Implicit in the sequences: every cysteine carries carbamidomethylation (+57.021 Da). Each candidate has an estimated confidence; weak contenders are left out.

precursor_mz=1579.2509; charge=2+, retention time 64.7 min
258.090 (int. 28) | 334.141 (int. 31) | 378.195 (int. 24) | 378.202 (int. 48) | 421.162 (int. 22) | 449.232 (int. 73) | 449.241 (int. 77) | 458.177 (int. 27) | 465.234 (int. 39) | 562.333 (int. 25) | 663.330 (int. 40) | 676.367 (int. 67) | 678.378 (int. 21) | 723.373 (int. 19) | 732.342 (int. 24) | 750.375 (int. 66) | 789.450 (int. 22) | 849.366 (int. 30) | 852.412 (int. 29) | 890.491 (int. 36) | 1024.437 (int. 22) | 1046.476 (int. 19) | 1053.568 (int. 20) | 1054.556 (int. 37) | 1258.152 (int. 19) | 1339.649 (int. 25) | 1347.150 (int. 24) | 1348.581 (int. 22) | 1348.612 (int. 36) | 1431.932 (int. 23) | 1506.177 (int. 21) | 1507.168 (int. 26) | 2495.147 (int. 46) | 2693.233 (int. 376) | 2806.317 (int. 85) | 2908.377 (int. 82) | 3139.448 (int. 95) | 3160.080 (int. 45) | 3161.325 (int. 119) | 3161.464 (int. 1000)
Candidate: YSTLPTSPCGTFTYGQVEDYTINIASSGK (90%)
Mods: only the fixed ones | Chemical formula: C139H209N33O49S | Precursor mass error: +8.7 ppm | Matched intensity: 35% | Observed mass: 3156.487 Da | Order not fixed by the main ion series: Y1-T3, P5-T6, P8-D19, N23-I24, S26-K29
Peak labels: {"b3-H2O": 334.141, "y4": 378.202, "y5": 449.232, "b4": 465.234, "b6": 663.330, "y7": 676.367, "b7-H2O": 732.342, "b7": 750.375, "y8": 789.450, "y9": 890.491, "b10-H2O": 1046.476, "y10": 1053.568, "y25++": 1347.150, "y23": 2495.147, "y25": 2693.233, "y26": 2806.317}

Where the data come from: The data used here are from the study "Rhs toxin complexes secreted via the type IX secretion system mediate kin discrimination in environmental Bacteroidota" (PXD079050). Species: Chryseobacterium nematophagum. Recorded for this sample: material: culture supernatant (secreted proteins); genotype: wild type; time: overnight culture; extract: TCA precipitation. The protease here was trypsin. Instrument used: timsTOF HT.